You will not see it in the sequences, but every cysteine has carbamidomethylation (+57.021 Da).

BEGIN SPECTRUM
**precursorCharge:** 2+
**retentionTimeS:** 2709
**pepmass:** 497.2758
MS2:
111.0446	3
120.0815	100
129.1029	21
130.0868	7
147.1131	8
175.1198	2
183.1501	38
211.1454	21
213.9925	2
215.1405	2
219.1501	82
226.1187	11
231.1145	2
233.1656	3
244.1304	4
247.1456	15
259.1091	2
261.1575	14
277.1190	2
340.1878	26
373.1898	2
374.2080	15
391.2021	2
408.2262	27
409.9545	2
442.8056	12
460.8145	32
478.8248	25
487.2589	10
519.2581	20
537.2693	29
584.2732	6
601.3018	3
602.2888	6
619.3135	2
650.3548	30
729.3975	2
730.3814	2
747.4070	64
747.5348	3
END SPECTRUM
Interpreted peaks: 147.1131 is y1, 261.1575 is y2, 408.2262 is y3, 537.2693 is y4, 650.3548 is y5, 747.4070 is y6, 374.2080 is y6++, 247.1456 is b2, 129.1029 is y1-H2O, 130.0868 is y1-NH3, 244.1304 is y2-NH3, 391.2021 is y3-NH3, 519.2581 is y4-H2O, 729.3975 is y6-H2O, 730.3814 is y6-NH3, 219.1501 is a2, 183.1501 is internal-PL-CO, 211.1454 is internal-PL, 259.1091 is internal-EF-H2O, 277.1190 is internal-EF, 340.1878 is internal-PLE, 487.2589 is internal-FPLE, 601.3018 is internal-PLEFN, 120.0815 is imm F
Peptide: VFPLEFNK
Probability: 99%
Could also be: n/a
Chemical formula: C49H72N10O12 | Theoretical neutral mass: 992.5331 Da | Mass error: +4.0 ppm | Explained intensity: 82% | Backbone bonds with an ion: 6 of 7 | Protein: Twinkle mtDNA helicase (TWNK, Q96RR1) | Protein positions: 616-623 | Protein's organism: Homo sapiens | Observed mass: 992.537 Da | Residues whose order the peaks leave open: V1-F2

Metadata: Sample source (organism): Homo sapiens. The fragments were produced by HCD.